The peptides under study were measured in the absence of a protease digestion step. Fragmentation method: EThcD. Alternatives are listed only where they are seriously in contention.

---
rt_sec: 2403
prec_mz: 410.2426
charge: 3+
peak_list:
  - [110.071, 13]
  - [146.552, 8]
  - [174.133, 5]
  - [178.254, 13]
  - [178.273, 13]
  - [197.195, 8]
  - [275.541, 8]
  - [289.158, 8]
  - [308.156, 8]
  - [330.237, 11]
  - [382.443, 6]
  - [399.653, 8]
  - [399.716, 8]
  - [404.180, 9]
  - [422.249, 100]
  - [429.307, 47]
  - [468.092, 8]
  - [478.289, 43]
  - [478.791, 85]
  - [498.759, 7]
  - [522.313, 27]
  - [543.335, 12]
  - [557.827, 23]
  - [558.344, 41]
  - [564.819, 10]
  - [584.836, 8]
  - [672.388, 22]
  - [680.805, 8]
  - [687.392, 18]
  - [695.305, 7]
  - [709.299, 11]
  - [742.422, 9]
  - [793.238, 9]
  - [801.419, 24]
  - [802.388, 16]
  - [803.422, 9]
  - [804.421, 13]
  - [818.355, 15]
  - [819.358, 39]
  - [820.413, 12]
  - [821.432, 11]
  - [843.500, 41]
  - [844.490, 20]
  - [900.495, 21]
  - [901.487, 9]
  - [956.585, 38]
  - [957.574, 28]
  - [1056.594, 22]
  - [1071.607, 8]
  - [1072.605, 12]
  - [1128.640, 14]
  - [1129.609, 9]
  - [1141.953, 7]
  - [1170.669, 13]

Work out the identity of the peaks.
1072.61 (y9) | 543.34 (z5) | 672.39 (z6 +E) | 801.42 (z7 +E) | 900.50 (z8 +V) | 1056.59 (z9 +R) | 174.13 (c1 +R) | 330.24 (c2 +R) | 429.31 (c3 +V) | 558.34 (c4 +E) | 687.39 (c5 +E) | 843.50 (c6 +R) | 422.25 (c6^2) | 956.59 (c7 +L) | 478.79 (c7^2) | 522.31 (c8^2 +S) | 557.83 (c9^2 +A)

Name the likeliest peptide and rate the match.
RRVEERLSAL - 99%

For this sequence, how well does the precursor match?
The m/z should be 410.2422 in theory, so the error is +1.0 ppm.